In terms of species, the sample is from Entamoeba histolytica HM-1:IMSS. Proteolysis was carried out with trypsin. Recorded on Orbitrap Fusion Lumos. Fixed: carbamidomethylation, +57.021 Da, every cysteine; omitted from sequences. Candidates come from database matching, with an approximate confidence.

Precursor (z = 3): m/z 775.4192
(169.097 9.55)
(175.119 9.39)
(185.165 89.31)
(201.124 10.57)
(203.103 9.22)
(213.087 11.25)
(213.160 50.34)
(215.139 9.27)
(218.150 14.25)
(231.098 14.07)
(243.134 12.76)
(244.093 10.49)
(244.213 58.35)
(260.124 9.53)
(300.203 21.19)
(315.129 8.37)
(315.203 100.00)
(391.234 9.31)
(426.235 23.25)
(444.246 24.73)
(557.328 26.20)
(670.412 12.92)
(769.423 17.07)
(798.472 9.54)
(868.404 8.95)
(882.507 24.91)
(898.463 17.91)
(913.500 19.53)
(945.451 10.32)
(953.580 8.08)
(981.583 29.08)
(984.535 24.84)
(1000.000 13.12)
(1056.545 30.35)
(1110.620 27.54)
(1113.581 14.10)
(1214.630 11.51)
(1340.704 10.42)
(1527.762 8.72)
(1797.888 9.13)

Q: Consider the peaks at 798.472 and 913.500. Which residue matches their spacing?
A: It works out to 115.028, which fits aspartate (D) (residue mass 115.027).

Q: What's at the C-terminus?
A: Lysine, written K.

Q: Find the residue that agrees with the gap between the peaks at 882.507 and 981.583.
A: Difference 99.076, in line with valine (V) (residue mass 99.068).

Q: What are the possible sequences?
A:
#1 VIIGDRDLVETEADQILEPAK (confidence 0.99)

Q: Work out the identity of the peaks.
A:
169.10 → int. PA
185.17 → a2
201.12 → y2-NH3
203.10 → int. ET-CO
213.09 → int. ET-H2O
213.16 → b2
215.14 → int. LE-CO
218.15 → y2
231.10 → int. ET
243.13 → int. LE
244.09 → int. DQ
315.13 → int. ADQ
315.20 → y3
426.24 → y4-H2O
444.25 → y4
557.33 → y5
670.41 → y6
769.42 → b7
798.47 → y7
882.51 → b8
913.50 → y8
953.58 → a9
981.58 → b9
984.54 → y9
1000.00 → y18++
1056.55 → y19++
1110.62 → b10
1113.58 → y10
1214.63 → y11
1340.70 → b12

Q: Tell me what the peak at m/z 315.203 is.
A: Peak m/z 315.203 -> y3: the last 3 residues (PAK), charge 1+.

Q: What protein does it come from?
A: diphthine methyl ester synthase (EHI_127240, C4LWZ7), residues 53 to 73.

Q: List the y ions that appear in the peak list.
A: y2, y3, y4, y5, y6, y7, y8, y9, y10, y11, y18 and y19.